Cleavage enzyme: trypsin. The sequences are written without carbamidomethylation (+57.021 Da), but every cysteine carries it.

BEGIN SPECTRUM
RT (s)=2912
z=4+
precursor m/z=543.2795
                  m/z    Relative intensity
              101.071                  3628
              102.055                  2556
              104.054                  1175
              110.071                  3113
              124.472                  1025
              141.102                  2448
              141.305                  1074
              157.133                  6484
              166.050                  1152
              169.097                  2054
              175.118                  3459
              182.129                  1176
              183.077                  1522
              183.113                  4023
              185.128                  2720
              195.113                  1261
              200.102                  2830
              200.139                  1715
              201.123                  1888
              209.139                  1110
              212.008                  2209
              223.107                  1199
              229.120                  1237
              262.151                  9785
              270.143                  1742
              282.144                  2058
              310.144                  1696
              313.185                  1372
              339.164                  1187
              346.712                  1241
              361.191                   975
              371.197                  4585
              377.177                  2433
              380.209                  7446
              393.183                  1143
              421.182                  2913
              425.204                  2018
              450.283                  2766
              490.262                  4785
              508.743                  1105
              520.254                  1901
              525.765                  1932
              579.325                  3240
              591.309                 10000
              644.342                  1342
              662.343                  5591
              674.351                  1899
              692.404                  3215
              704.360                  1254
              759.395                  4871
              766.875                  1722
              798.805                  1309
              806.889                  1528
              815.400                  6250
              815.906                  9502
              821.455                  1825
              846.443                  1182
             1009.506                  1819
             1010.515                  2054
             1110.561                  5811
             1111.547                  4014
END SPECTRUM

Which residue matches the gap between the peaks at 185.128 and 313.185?
Taking the difference yields 128.057, in agreement with glutamine (Q), residue mass 128.059.

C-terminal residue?
Arginine [R].

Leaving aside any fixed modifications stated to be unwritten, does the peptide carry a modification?
No.

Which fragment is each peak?
175.118 y1; 450.283 y3; 579.325 y4; 692.404 y5; 346.712 y5++; 821.455 y6; 1009.506 y8; 1110.561 y9; 766.875 y13++; 815.400 y14++; 185.128 b2; 313.185 b3; 806.889 y14-NH3++; 157.133 a2; 421.182 PGEH internal; 520.254 PGEHV internal; 101.071 imm. Q; 102.055 imm. E; 104.054 imm. M; 110.071 imm. H; 815.906 y14++ isotope; 1010.515 y8 isotope

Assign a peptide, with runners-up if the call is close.
LAQVEPGEHVTGMELEFKR, 99%

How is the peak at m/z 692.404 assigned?
You are looking at y5 at m/z 692.404, which corresponds to the last 5 residues (LEFKR), charge 1+.

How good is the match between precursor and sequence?
We calculate m/z 543.2795, so the error is 0.0 ppm.

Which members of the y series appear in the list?
y1, y3, y4, y5, y6, y8, y9, y13 and y14.

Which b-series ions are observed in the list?
b2 and b3.